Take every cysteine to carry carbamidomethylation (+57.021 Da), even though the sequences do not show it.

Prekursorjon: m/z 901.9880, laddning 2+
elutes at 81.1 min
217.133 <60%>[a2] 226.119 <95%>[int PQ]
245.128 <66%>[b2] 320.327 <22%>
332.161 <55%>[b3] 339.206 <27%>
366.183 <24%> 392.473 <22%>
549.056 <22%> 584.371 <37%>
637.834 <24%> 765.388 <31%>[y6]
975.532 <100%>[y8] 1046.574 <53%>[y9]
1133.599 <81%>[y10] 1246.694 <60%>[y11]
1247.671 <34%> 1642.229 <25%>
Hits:
1. PFSPQLSAPITTK[Lactyl]TDK	doubtful, 35%
2. PFSPQLSAPITTKTDK[Lactyl]	doubtful, 5%
3. another sequence or form	tentative, 60%
The doubt is over which residue is modified.
Neutral mass: 1801.961 Da

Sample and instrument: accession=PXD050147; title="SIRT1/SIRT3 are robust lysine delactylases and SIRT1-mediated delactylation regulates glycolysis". In terms of species, the sample is from Homo sapiens. Digested with trypsin. The fragmentation method was HCD, and the measurements were made on Q Exactive HF.